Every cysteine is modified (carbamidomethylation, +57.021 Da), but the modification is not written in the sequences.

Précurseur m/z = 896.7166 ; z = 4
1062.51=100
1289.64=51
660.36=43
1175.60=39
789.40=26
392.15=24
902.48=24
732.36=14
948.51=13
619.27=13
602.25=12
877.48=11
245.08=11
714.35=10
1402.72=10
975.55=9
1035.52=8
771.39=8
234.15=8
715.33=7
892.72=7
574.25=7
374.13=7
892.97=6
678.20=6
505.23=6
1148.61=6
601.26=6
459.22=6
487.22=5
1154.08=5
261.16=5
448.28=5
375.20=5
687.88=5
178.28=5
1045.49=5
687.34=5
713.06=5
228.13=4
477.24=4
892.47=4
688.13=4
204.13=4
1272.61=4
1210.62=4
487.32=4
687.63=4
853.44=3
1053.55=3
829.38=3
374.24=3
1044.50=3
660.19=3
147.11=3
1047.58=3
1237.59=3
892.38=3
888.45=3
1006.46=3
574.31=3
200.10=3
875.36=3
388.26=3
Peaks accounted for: 147.11 [y1] | 204.13 [y2] | 388.26 [y4] | 487.32 [y5] | 975.55 [y9] | 200.10 [b2] | 1175.60 [b21++] | 1035.52 [b10-NH3] | 1148.61 [b11-NH3] | 574.31 [b11-H2O++] | 892.47 [precursor-NH3++++] | 892.72 [precursor-NH3++++ 13C] | 892.97 [precursor-NH3++++ 13C2]
Matches:
1) QAIDQGRSPVIIDNTNIQAWEMKPYVEVAIGK | very likely
Error: -3.7 ppm
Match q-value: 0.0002
Protein: NEDD4-binding protein 2-like 2 (N4BP2L2, Q92802)
Location: 464-495
Precursor neutral mass: 3582.837 Da
Another precursor seems to contribute: EDFLNICIEPDTISK [z=2] - 234.15 [y2] | 245.08 [b2] | 392.15 [b3] | 448.28 [y4] | 505.23 [b4] | 619.27 [b5] | 660.36 [y6] | 732.36 [b6] | 789.40 [y7] | 892.38 [b7] | 902.48 [y8] | 1062.51 [y9] | 1289.64 [y11] | 1402.72 [y12]

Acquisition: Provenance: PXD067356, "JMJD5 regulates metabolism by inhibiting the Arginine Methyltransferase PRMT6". Organisms in this study: Homo sapiens and Mus musculus. Enzyme: trypsin. The instrument in this experiment was Orbitrap Fusion Lumos; ions were fragmented by HCD.